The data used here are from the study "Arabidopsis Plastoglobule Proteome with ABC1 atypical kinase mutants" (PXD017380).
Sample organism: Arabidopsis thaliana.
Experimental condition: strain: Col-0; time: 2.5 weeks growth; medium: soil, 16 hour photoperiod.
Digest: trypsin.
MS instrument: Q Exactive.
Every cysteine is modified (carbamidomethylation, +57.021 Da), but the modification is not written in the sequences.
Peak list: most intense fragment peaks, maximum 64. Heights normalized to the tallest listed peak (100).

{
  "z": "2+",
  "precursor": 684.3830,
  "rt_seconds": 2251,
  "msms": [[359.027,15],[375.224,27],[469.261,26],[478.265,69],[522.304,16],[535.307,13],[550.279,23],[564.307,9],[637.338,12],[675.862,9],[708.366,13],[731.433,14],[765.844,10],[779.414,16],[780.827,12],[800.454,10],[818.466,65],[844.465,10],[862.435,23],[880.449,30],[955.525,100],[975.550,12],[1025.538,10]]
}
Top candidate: ADLIHSAATILDK (secure)
Modifications: none
Cleavages seen: 7 of 12
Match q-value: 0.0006
Order taken from the database: A1-I4, L11-K13
Annotation: 375.22 [y3], 469.26 [y9-H2O^2+], 478.27 [y9^2+], 637.34 [b6], 675.86 [prec-NH3^2+], 708.37 [b7], 731.43 [y7], 779.41 [b8], 800.45 [y8-H2O], 818.47 [y8], 862.44 [b9-H2O], 880.45 [b9], 955.53 [y9]